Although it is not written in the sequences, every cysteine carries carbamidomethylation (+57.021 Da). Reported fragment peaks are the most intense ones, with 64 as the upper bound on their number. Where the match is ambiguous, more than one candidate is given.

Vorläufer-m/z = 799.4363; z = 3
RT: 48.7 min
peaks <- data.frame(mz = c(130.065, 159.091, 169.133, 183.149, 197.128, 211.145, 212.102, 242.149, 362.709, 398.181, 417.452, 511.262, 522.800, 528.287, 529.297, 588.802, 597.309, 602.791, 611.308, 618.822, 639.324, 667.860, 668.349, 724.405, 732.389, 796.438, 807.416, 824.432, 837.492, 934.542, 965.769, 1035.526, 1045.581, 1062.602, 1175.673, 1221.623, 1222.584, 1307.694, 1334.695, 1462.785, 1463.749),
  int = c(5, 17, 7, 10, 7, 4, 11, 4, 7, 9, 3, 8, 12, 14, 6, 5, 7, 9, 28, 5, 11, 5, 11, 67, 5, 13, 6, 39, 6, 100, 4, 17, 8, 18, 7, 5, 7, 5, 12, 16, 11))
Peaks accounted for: y5 528.287, y7 724.405, y7++ 362.709, y8 837.492, y9 934.542, y10 1062.602, y11 1175.673, b5 597.309, b7 824.432, b9 1035.526, b10 1221.623, b10++ 611.308, b11 1334.695, b11++ 667.860, y5-NH3 511.262, y10-NH3 1045.581, b2-H2O 212.102, b7-NH3 807.416, b10-NH3++ 602.791, a7 796.438, internal VP-CO 169.133, internal PI-CO 183.149, internal VP 197.128, internal PI 211.145, internal LQ 242.149, internal PNW 398.181, internal PNWLQ 639.324, Imm-W 159.091
Proposed sequence: QTRPNQVPNWLQPIPVPANAR
Certainty: probable
Precursor mass error: -0.1 ppm
Share of listed intensity explained: 83%
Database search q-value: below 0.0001
Protein match: ShKT domain-containing protein (tyr-2, Q9XUS8)
Location: 99-119
Organism: Caenorhabditis elegans
Order not shown by the fragments: Q1-N5, Q6-V7, P8-N9, P15-V16, P17-R21

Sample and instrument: The sample originates from Caenorhabditis elegans. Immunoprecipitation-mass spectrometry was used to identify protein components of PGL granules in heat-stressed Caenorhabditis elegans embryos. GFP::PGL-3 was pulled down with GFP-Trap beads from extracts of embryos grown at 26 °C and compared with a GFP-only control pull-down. The sample was digested using trypsin. MS/MS on Orbitrap Exploris 480, fragmentation by HCD.